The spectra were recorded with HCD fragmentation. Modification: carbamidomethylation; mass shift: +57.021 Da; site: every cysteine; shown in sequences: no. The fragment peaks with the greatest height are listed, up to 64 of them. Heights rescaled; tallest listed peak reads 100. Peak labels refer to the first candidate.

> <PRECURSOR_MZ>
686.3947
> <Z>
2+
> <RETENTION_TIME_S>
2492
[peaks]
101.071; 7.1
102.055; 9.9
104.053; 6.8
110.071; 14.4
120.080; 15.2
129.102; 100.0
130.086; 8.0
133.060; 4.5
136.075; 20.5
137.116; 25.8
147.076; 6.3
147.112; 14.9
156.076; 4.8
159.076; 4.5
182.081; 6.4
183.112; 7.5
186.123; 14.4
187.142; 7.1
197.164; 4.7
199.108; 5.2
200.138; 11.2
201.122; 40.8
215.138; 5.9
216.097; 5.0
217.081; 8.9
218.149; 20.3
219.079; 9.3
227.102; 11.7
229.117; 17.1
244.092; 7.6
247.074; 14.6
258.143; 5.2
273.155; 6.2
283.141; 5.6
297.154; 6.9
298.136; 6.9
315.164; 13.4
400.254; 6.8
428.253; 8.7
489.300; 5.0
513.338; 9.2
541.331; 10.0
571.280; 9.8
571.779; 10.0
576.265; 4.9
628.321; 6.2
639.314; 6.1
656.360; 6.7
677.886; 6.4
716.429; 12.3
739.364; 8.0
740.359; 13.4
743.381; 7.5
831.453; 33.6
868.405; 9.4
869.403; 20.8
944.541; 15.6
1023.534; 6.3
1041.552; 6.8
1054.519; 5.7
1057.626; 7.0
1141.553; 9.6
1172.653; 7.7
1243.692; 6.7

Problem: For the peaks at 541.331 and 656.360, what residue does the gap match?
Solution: The spacing comes out at 115.029. That corresponds to asparagine (N) with deamidation, residue mass 115.027.

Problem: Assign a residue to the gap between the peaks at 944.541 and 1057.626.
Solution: They sit 113.085 apart, and that matches leucine or isoleucine (L/I) (residue mass 113.084).

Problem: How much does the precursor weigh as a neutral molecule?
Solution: The calculation (m/z − 1.00728) × 2 returns 1370.775 Da.

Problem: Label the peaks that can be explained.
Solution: y1 (147.112), y2 (218.149), y5 (489.300), y7 (716.429), y8 (831.453), y9 (944.541), y10 (1057.626), y11 (1172.653), y12 (1243.692), b2 (200.138), b3 (315.164), b4 (428.253), b5 (541.331), b6 (656.360), b10 (1041.552), y1-H2O (129.102), y1-NH3 (130.086), y2-NH3 (201.122), b2-NH3 (183.112), b3-H2O (297.154), b3-NH3 (298.136), b10-H2O (1023.534), a4 (400.254), a5 (513.338), prec-NH3(2+) (677.886)

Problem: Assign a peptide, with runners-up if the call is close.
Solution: KADLIN(deam)NLGTIAK (prob. 99%)